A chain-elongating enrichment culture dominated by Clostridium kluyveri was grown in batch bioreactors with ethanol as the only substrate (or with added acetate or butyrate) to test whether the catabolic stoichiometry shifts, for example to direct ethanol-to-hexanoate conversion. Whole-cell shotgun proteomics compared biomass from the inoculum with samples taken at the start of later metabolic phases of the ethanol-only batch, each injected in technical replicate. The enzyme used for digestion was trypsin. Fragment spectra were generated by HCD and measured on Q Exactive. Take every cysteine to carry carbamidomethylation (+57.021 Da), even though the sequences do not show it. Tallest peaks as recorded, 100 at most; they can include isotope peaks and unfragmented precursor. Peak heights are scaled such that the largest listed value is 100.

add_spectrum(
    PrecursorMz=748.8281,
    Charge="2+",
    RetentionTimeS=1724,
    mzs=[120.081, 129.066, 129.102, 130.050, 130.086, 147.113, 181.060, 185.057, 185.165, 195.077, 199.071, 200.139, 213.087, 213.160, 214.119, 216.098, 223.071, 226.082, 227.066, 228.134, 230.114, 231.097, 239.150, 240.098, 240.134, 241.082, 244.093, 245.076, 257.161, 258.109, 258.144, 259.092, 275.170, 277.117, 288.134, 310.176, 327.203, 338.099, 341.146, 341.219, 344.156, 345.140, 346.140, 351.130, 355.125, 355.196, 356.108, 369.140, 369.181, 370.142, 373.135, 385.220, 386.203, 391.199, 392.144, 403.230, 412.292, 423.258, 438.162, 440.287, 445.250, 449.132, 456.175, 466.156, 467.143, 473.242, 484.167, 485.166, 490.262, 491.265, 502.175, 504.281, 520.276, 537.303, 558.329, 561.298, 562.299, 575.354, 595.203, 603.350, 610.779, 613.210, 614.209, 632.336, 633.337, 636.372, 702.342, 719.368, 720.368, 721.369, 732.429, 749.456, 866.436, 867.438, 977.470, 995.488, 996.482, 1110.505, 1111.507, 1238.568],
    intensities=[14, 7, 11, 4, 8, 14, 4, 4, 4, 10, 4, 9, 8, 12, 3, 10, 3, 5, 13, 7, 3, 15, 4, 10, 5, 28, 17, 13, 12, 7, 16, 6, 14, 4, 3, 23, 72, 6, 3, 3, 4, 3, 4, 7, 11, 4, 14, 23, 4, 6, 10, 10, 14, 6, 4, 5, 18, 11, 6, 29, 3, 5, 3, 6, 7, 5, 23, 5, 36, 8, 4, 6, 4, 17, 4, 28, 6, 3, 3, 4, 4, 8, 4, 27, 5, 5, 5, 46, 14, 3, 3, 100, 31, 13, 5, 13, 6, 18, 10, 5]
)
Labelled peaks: 147.113 = y1 +K; 275.170 = y2 +Q; 403.230 = y3 +Q; 490.262 = y4 +S; 561.298 = y5 +A; 632.336 = y6 +A; 719.368 = y7 +S; 866.436 = y8 +F; 995.488 = y9 +E; 1110.505 = y10 +D; 1238.568 = y11 +Q; 259.092 = b2 +EE; 502.175 = b4 +QD; 129.102 = y1-H2O; 130.086 = y1-NH3; 257.161 = y2-H2O; 258.144 = y2-NH3; 385.220 = y3-H2O; 386.203 = y3-NH3; 702.342 = y7-NH3; 977.470 = y9-H2O; 610.779 = y11-H2O++; 241.082 = b2-H2O; 369.140 = b3-H2O; 484.167 = b4-H2O; 613.210 = b5-H2O; 231.097 = a2; 216.098 = internal SQ; 227.066 = internal DE-H2O; 230.114 = internal SAA; 240.098 = internal EQ-H2O; 244.093 = internal QD; 245.076 = internal DE; 258.109 = internal EQ; 277.117 = internal EF; 344.156 = internal SQQ; 355.125 = internal EQD-H2O; 373.135 = internal EQD; 392.144 = internal DEF; 120.081 = Imm-F; 370.142 = b3-H2O isotope; 485.166 = b4-H2O isotope; 491.265 = y4 isotope; 562.299 = y5 isotope; 614.209 = b5-H2O isotope; 633.337 = y6 isotope; 720.368 = y7 isotope; 721.369 = y7 2nd isotope; 867.438 = y8 isotope; 1111.507 = y10 isotope
First choice: EEQDEFSAASQQK (99%)
Formula: C61H93N17O27
Matched intensity: 56%
Order taken from the database: none